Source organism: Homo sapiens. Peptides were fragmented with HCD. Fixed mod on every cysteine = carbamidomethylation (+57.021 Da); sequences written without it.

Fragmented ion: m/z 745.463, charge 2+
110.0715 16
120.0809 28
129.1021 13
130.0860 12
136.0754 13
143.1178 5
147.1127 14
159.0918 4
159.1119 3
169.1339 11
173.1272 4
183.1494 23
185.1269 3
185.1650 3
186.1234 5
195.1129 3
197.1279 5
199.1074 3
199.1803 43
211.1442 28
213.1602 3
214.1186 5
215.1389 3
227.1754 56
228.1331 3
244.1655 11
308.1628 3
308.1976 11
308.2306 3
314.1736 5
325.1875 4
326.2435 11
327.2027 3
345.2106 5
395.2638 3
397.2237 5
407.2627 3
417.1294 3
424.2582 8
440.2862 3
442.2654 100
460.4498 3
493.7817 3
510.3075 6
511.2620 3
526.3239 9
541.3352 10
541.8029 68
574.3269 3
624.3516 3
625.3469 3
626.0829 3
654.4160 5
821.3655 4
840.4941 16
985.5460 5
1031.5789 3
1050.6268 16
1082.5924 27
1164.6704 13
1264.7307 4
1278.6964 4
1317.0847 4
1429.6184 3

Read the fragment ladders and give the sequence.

The precursor at m/z 745.463 with charge 2+ has a neutral mass of 1488.911 Da.

The y-ion series, read from the C-terminus, with a start of 19.018 (water plus a proton):
y1 147.1127: +128.0949 = K
y3 345.2106: +198.0979 = a gap (could be P + T, in either order)
y4 442.2654: +97.0548 = P
y5 541.3352: +99.0698 = V
y6 654.4160: +113.0808 = L/I
y7 840.4941: +186.0781 = W
y9 1050.6268: +210.1327 = a gap (could be L/I + P, in either order)
y10 1164.6704: +114.0436 = N
Subtracting the last y ion from MH+: 325.25 = an open gap

b-ion ladder, read starting at the N-terminus, from a single proton (1.007):
b2 227.1754: +226.1681 = a mass that would fit L/I + L/I
b3 326.2435: +99.0681 = V
b4 440.2862: +114.0427 = N

Sequence with mass gaps: <gap 226.1681>VN<gap 210.1327>WLVP<gap 198.0979>K. Each L may be isoleucine.

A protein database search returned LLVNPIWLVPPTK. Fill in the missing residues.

226.1681 Da is LL, whose residues add up to 226.168.
210.1327 Da is PI, whose residues add up to 210.137.
198.0979 Da is PT, whose residues add up to 198.100.
Total: 1488.907 Da calculated, 1488.911 Da from the precursor.

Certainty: 99%
Matched peaks: y1-H2O (129.10) | y1-NH3 (130.09) | y1 (147.11) | immonium W (159.09) | internal-VP-CO (169.13) | internal-PI-CO (183.15) | internal-LV-CO (185.17) | internal-VN-CO (186.12) | internal-PP (195.11) | internal-VP (197.13) | internal-PT (199.11) | a2 (199.18) | internal-PI (211.14) | internal-LV (213.16) | internal-VN (214.12) | b2 (227.18) | b3-H2O (308.23) | internal-NPI (325.19) | b3 (326.24) | y3-H2O (327.20) | y3 (345.21) | internal-PIW (397.22) | internal-LVPP (407.26) | y4-H2O (424.26) | b4 (440.29) | y4 (442.27) | internal-PIWL (510.31) | internal-NPIW (511.26) | y5 (541.34) | y10-NH3++ (574.33) | y6 (654.42) | y7 (840.49) | y9 (1050.63) | y10 (1164.67)